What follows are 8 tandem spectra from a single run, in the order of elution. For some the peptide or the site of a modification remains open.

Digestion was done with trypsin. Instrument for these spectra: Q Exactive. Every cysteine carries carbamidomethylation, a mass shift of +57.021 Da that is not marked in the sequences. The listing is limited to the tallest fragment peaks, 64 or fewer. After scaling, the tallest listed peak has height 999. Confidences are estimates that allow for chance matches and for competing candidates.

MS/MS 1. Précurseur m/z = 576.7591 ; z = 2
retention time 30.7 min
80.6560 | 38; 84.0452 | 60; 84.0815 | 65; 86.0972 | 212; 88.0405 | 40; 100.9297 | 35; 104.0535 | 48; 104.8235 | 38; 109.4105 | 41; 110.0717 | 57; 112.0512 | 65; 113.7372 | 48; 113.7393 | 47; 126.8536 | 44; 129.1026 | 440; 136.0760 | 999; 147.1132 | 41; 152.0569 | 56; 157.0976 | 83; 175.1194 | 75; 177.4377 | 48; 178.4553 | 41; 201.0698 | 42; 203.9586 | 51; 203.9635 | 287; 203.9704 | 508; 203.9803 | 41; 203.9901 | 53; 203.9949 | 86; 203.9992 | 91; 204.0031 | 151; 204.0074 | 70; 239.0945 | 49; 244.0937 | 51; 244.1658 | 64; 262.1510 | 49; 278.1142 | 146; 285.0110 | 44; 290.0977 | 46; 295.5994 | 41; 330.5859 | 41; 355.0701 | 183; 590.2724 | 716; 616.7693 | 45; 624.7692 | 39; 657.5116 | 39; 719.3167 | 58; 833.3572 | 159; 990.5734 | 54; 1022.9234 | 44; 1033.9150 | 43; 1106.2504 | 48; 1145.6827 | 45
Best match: GVYNEPACSR, probability 90%
Observed mass: 1151.504 Da
Fragment matches: 84.0452 imm. E-H2O; 129.1026 a2; 136.0760 imm. Y; 157.0976 b2; 175.1194 y1; 244.0937 internal NE; 262.1510 y2; 278.1142 internal YN; 590.2724 y5; 719.3167 y6; 833.3572 y7

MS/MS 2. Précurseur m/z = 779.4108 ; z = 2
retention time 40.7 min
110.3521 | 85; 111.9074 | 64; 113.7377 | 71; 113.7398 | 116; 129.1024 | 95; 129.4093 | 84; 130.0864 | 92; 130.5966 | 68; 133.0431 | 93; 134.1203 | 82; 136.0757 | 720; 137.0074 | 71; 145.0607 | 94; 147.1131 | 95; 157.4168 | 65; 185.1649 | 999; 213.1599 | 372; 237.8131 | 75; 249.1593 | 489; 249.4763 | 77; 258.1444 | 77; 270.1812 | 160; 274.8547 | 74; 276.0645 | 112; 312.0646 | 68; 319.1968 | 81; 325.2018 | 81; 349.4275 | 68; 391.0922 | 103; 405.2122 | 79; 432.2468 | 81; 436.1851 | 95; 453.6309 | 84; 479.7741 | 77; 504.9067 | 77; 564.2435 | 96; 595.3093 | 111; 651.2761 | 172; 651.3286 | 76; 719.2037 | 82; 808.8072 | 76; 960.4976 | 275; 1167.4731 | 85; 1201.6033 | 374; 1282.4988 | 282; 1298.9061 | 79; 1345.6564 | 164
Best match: VIGSPGSPTVSEGATAK, probability 90%
Observed mass: 1556.807 Da
Fragment matches: 129.1024 y1-H2O; 130.0864 y1-NH3; 147.1131 y1; 185.1649 a2; 213.1599 b2; 258.1444 internal IGS; 270.1812 b3; 319.1968 y3; 960.4976 y10; 1201.6033 y13; 1345.6564 y15
Probable co-eluting peptide: IYDCDIQSGACEK/2 at m/z 779.83, with 436.1851 y3; 564.2435 y5; 651.2761 y6; 1167.4731 y10; 1282.4988 y11

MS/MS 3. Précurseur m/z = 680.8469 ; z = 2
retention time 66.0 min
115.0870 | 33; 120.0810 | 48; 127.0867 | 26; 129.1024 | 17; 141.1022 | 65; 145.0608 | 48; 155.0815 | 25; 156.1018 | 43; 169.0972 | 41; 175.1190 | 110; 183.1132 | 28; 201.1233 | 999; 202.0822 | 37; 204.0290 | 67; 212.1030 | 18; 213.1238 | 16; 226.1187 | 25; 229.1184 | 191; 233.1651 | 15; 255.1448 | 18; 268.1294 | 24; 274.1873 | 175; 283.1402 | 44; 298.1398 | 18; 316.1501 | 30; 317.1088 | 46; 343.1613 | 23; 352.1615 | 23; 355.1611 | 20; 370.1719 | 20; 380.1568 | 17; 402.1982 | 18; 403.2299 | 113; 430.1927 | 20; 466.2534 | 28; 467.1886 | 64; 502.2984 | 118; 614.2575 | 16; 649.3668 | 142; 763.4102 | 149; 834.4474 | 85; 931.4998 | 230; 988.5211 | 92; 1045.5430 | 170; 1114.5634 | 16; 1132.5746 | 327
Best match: ISNDPFTGTGPVR, probability 55% or ISDNPFTGTGPVR, probability 15%
These differ by one swap of neighbours.
Observed mass: 1359.679 Da
Fragment matches for the leading candidate: 120.0810 imm. F; 127.0867 internal GP-CO; 155.0815 internal GP; 175.1190 y1; 183.1132 b2-H2O; 201.1233 b2; 202.0822 internal SN; 274.1873 y2; 298.1398 b3-NH3; 317.1088 internal SND; 402.1982 a4; 430.1927 b4; 466.2534 y9²⁺; 834.4474 y8; 931.4998 y9

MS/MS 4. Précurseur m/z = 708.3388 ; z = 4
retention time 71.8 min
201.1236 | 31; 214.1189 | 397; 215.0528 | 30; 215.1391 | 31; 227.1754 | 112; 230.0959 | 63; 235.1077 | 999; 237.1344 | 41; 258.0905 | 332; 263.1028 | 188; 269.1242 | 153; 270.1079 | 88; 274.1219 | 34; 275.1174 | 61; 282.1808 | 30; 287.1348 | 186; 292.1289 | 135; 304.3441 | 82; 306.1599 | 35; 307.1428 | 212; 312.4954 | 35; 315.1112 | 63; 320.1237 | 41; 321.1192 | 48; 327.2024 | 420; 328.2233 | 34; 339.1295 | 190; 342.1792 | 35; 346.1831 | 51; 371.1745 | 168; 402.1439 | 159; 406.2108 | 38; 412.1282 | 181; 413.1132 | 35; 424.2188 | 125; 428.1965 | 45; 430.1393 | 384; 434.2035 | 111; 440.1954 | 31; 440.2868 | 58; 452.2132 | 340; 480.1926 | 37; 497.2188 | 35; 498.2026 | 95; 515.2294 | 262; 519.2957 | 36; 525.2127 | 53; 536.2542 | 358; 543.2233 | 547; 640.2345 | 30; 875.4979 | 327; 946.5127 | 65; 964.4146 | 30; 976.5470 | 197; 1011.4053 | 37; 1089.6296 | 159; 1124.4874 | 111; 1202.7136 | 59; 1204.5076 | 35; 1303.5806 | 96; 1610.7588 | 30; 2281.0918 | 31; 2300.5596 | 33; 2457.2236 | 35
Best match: DFGPPEHVIELGHVVHSCEGDLVCK, probability 90%
Observed mass: 2829.326 Da
Fragment matches: 235.1077 a2; 263.1028 b2; 292.1289 a3; 307.1428 y2; 320.1237 b3; 406.2108 y3; 519.2957 y4; 1204.5076 y10; 1303.5806 y11

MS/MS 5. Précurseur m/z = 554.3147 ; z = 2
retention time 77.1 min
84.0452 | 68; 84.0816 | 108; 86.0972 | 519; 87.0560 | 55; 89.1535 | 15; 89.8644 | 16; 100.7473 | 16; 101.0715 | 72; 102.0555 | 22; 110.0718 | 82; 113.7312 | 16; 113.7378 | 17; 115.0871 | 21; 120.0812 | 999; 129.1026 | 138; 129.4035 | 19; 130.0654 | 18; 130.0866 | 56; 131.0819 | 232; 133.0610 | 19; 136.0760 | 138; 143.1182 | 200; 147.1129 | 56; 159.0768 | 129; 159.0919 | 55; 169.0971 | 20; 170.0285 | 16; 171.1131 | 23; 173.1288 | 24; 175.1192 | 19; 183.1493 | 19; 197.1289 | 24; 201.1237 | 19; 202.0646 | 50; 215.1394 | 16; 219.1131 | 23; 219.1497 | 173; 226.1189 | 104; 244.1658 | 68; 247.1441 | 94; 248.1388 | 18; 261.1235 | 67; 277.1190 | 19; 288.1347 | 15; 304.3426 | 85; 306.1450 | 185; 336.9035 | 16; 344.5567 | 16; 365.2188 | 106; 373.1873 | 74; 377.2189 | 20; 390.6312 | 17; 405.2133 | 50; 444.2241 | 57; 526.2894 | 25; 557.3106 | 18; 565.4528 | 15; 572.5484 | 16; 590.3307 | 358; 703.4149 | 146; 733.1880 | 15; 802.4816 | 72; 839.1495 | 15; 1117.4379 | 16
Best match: SAFVLPQFAK, probability 90%
Observed mass: 1106.615 Da
Fragment matches: 84.0452 imm. Q-NH3; 84.0816 imm. K-NH3; 86.0972 imm. L/I; 101.0715 imm. Q; 120.0812 imm. F; 129.1026 y1-H2O; 130.0866 y1-NH3; 131.0819 a2; 147.1129 y1; 159.0768 b2; 201.1237 y2-NH3; 219.1131 internal AF; 219.1497 internal FV-CO; 226.1189 internal PQ; 247.1441 internal FV; 288.1347 b3-H2O; 306.1450 b3; 365.2188 y3; 373.1873 internal PQF; 377.2189 a4; 405.2133 b4; 444.2241 internal PQFA; 590.3307 y5; 703.4149 y6; 802.4816 y7

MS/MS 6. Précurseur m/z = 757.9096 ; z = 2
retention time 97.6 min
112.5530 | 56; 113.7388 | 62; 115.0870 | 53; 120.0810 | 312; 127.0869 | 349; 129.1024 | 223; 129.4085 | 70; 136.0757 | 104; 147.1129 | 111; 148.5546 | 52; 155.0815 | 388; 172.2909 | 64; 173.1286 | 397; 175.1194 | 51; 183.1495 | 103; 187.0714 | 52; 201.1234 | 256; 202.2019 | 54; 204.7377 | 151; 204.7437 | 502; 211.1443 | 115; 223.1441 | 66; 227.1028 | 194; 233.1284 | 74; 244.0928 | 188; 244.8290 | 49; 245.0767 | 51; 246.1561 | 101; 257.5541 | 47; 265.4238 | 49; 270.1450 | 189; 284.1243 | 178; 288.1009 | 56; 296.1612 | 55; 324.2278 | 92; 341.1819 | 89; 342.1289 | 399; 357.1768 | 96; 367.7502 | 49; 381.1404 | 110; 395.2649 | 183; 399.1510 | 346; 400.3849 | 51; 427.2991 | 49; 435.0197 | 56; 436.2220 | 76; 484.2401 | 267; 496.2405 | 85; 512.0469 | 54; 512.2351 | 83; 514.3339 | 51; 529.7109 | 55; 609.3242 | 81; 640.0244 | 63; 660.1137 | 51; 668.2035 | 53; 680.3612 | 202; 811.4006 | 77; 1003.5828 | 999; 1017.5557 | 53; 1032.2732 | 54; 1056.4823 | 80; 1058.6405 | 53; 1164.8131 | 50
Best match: no peptide assigned
Observed mass: 1513.805 Da

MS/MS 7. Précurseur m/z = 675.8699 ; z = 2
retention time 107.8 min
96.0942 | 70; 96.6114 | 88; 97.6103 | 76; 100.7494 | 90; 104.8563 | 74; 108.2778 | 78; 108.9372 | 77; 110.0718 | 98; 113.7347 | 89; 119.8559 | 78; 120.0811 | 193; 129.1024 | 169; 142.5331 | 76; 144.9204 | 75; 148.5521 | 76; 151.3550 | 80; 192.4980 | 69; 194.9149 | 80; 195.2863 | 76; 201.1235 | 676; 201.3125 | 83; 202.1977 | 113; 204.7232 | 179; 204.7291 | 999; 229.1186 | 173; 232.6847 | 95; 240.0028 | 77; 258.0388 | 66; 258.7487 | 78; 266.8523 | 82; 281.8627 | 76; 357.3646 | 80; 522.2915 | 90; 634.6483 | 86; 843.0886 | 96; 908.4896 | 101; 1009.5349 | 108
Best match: EVITSLWDFLK, probability 85%
Observed mass: 1349.725 Da
Fragment matches: 120.0811 imm. F; 129.1024 y1-H2O; 201.1235 a2; 229.1186 b2; 522.2915 y4; 908.4896 y7; 1009.5349 y8

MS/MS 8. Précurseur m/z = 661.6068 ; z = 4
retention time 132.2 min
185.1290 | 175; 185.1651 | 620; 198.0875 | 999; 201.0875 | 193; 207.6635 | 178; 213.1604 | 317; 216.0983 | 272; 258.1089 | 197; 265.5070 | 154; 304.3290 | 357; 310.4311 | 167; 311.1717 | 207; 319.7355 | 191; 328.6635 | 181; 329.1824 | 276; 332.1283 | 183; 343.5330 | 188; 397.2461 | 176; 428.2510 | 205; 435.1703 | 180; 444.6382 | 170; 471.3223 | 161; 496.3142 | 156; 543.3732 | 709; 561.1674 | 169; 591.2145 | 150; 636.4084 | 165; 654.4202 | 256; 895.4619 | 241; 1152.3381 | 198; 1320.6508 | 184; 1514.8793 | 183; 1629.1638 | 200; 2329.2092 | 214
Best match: GSALVILAEGAEEMEAVITTDVLRR, probability 90%
Observed mass: 2642.398 Da
Fragment matches: 198.0875 b3-H2O; 216.0983 b3; 258.1089 internal AEG; 311.1717 b4-H2O; 329.1824 b4; 332.1283 internal MEA; 428.2510 b5; 543.3732 y4; 636.4084 b7-H2O; 654.4202 b7; 895.4619 y16²⁺